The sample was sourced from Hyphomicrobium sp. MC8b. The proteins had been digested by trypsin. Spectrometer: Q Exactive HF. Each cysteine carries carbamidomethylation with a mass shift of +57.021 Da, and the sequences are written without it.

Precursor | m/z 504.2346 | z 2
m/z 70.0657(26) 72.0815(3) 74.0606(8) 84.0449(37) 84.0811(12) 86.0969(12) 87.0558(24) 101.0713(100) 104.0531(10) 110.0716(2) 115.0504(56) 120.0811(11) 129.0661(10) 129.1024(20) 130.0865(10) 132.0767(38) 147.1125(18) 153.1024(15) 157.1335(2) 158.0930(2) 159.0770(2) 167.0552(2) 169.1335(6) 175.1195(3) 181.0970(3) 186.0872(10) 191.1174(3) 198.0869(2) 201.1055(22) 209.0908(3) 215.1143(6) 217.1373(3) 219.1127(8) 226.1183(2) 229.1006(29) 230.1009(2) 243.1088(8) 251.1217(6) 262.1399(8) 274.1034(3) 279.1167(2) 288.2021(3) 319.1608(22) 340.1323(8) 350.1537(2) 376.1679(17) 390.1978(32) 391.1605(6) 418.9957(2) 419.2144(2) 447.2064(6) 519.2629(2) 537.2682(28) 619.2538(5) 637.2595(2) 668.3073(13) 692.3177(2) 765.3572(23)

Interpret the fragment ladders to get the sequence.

The precursor m/z of 504.2346 at charge 2+ translates to a neutral mass of 1006.455 Da.

From the C-terminus, the y series, with water plus one proton (19.018) as its origin:
y1 147.1125: +128.0947 = K
y2 262.1399: +115.0274 = D
y3 319.1608: +57.0209 = G
y4 390.1978: +71.0370 = A
y5 537.2682: +147.0704 = F
y6 668.3073: +131.0391 = M
y7 765.3572: +97.0499 = P
Final y -> MH+: 242.10 = a gap that could be N + Q

The b series goes from the N-terminus, and its starting value is a proton (1.007):
b ion 115.0504: +114.0431 = tentatively N, or G + G
b ion 243.1088: +128.0584 = Q

From these steps alone: [114.0431 Da]QPMFAGDK.

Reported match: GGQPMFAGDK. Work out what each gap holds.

114.0431 = GG (calculated 114.043)
Whole peptide: calculated 1006.454 Da, measured 1006.455.

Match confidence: secure, 99%
Fragment matches: y1 147.1125, y2 262.1399, y3 319.1608, y4 390.1978, y5 537.2682, y6 668.3073, y7 765.3572, b2 115.0504, b3 243.1088, y1-H2O 129.1024, y1-NH3 130.0865, a2 87.0558, a3 215.1143, int AG 129.0661, int GQ-CO 158.0930, int GQ 186.0872, int FA-CO 191.1174, int PM-CO 201.1055, int FA 219.1127, int QP 226.1183, int PM 229.1006, int MF-CO 251.1217, int MF 279.1167, int MFA 350.1537, int PMF 376.1679, int FAGD 391.1605, int PMFA 447.2064, int PMFAGD 619.2538, imm. P 70.0657, imm. Q-NH3 84.0449, imm. K-NH3 84.0811, imm. Q 101.0713, imm. M 104.0531, imm. F 120.0811